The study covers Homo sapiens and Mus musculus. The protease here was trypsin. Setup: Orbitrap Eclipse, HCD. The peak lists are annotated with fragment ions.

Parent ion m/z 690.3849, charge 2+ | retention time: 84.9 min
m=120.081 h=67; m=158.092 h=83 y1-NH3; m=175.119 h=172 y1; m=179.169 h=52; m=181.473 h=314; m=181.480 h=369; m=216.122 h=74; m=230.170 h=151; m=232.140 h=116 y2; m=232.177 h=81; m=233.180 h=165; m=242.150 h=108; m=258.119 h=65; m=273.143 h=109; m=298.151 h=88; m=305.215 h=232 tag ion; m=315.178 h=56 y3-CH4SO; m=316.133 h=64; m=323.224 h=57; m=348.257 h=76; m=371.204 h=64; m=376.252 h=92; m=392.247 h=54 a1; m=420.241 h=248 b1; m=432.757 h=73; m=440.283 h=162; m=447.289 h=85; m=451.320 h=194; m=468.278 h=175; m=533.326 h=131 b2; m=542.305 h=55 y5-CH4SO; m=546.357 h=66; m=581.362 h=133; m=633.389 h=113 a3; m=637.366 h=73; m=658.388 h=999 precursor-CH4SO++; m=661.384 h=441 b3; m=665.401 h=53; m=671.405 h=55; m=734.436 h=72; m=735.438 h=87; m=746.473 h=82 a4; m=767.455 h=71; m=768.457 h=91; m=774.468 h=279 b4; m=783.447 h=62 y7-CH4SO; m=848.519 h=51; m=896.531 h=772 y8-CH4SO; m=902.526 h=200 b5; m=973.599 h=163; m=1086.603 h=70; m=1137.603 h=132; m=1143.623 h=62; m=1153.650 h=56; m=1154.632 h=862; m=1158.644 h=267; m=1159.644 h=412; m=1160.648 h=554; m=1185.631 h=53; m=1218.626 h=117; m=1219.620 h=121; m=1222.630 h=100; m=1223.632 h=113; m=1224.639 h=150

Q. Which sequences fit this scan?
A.
  (tmtpro)-DIQIQVM(ox)GR (prob. 99%)

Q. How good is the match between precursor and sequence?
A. The error is -0.8 ppm relative to the theoretical m/z of 690.3854.

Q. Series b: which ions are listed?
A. b1, b2, b3, b4 and b5.